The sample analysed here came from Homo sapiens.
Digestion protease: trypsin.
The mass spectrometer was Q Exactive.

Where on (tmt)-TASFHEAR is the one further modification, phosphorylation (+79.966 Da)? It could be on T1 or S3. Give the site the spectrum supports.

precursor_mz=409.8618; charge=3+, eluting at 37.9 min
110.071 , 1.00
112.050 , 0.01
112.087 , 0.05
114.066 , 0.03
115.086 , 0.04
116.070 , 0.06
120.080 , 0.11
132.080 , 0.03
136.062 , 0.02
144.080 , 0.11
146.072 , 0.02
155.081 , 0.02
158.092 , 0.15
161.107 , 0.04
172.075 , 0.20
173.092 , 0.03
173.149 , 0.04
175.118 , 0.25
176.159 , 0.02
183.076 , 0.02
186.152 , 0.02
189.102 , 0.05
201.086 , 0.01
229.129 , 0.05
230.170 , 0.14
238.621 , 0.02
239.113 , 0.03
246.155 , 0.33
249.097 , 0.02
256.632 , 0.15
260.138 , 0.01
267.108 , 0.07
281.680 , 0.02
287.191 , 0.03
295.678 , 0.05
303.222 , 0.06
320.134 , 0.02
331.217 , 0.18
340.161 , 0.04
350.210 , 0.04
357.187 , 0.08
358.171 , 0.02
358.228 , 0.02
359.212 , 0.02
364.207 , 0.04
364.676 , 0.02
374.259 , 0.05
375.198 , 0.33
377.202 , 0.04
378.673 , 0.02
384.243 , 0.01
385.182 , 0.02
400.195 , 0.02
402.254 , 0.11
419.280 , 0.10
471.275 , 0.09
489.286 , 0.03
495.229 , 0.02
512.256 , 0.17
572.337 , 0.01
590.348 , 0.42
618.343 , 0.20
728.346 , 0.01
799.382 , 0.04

The position is S3, as in (tmt)-TAS(ph)FHEAR. The assignment to S3 agrees with b1 at 331.217 and b2 at 402.254, while the assignment to T1 does not.

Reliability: secure, 99%
Explained peaks:
| m/z | ion |
|---|---|
| 110.071 | H immonium |
| 112.087 | R-NH3 immonium |
| 120.080 | F immonium |
| 158.092 | y1-NH3 |
| 173.092 | internal EA-CO |
| 175.118 | y1 |
| 183.076 | internal EA-H2O |
| 201.086 | internal EA |
| 229.129 | y2-NH3 |
| 230.170 | intact tag |
| 239.113 | internal HE-CO |
| 246.155 | y2 |
| 249.097 | internal HE-H2O |
| 256.632 | y4(2+) |
| 267.108 | internal HE |
| 303.222 | a1 |
| 331.217 | b1 |
| 357.187 | y3-H2O |
| 358.171 | y3-NH3 |
| 364.676 | y6-H3PO4(2+) |
| 374.259 | a2 |
| 375.198 | y3 |
| 377.202 | parent-H3PO4(3+) |
| 384.243 | b2-H2O |
| 400.195 | y7-H3PO4(2+) |
| 402.254 | b2 |
| 471.275 | b3-H3PO4 |
| 495.229 | y4-NH3 |
| 512.256 | y4 |
| 618.343 | b4-H3PO4 |
| 728.346 | y6-H3PO4 |
| 799.382 | y7-H3PO4 |